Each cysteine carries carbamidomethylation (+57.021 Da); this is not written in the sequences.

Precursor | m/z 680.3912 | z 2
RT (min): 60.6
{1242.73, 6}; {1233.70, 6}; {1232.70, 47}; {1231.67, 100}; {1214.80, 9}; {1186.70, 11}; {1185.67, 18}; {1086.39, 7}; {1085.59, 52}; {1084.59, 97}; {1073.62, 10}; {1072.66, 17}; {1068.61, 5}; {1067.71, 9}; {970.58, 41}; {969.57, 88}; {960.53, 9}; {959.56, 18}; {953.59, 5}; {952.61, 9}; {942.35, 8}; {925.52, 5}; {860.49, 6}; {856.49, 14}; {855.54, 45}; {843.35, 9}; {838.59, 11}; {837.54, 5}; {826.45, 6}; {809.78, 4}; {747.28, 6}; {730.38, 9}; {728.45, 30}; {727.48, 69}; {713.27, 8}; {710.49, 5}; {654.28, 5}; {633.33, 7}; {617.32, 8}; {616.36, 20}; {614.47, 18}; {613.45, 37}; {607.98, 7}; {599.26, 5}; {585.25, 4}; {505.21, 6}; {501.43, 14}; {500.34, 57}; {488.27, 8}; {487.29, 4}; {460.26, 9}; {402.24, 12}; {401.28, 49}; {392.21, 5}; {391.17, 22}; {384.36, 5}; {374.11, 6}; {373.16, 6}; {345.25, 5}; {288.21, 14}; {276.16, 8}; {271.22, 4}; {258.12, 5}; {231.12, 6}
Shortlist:
* KFDNQNLVIIR, firm
Error: +0.6 ppm; Matched intensity: 88%; Source protein: Thioredoxin (trxA, Q600Q8); Protein's organism: Mesomycoplasma hyopneumoniae; Observed mass: 1358.768 Da
Marked peaks:
258.12,b2-H2O
271.22,y2-NH3
276.16,b2
288.21,y2
373.16,b3-H2O
391.17,b3
392.21,b3 13C
401.28,y3
402.24,y3 13C
487.29,b4-H2O
488.27,b4-NH3
500.34,y4
501.43,y4 13C
505.21,b4
613.45,y5
614.47,y5 13C
616.36,y10++ or b5-NH3
633.33,b5
710.49,y6-NH3
727.48,y6
728.45,y6 13C
730.38,b6-NH3
747.28,b6
837.54,y7-H2O
838.59,y7-NH3
843.35,b7-NH3
855.54,y7
856.49,y7 13C
860.49,b7
952.61,y8-NH3
953.59,y8-NH3 13C
959.56,b8
960.53,b8 13C
969.57,y8
970.58,y8 13C
1072.66,b9
1073.62,b9 13C
1084.59,y9
1085.59,y9 13C
1185.67,b10
1186.70,b10 13C
1231.67,y10
1232.70,y10 13C

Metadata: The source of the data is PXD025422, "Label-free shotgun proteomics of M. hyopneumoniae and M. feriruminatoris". Species in the dataset: Mesomycoplasma hyopneumoniae 232 and Mycoplasma feriruminatoris. The sample: strain: 232; material: cells; medium: Hayflick medium without glucose with 0.5% sodium pyruvate; time: 48 h growth. Protein cleavage by trypsin. Fragmentation by CID; spectra measured on LTQ Orbitrap Velos. Fragment tolerance: 0.5 m/z.